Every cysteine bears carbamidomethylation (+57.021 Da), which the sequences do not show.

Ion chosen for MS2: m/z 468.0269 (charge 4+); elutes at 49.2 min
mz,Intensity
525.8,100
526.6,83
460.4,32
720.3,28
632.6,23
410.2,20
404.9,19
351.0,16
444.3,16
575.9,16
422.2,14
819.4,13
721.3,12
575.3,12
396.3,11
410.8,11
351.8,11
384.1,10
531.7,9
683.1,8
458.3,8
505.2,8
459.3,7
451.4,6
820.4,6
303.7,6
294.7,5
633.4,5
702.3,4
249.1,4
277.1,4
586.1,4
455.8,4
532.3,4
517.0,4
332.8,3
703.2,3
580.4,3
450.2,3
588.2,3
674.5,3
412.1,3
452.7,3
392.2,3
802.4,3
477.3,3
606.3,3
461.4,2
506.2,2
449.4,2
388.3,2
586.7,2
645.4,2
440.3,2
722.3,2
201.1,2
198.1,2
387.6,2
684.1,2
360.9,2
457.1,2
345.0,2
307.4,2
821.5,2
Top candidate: IYDITNVLEGIHLIKK
Posterior probability: 99%
Chemical formula: C87H145N21O24; Calculated monoisotopic mass: 1868.0771 Da; Precursor error: +0.7 ppm; Explained intensity: 58%; Bonds covered: 8 of 15; Observed mass: 1868.078 Da; Residues whose order the peaks leave open: I1-Y2, L8-E9, G10-L13, I14-K16
Annotation: y9(2+) 525.8, y8-H2O(2+) 460.4, b6 720.3, y11(2+) 632.6, b7(2+) 410.2, y7(2+) 404.9, y9(3+) 351.0, y11(3+) 422.2, b7 819.4, b6 13C 721.3, y10(2+) or b15(3+) 575.3, y10(3+) 384.1, b9(2+) or y14(3+) 531.7, y12(2+) 683.1, b4 505.2, b7 13C 820.4, a2 249.1, b2 277.1, b3 392.2, b7-NH3 802.4, b5 606.3, b4 13C 506.2, y3 388.3

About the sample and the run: Experimental condition: run type: standard; material: synthetic tryptic peptide pool. MS instrument: Orbitrap Fusion ETD | fragmentation: CID. Fragment m/z values are accurate only to about 0.5. No biological sample was used; the peptides were synthesised.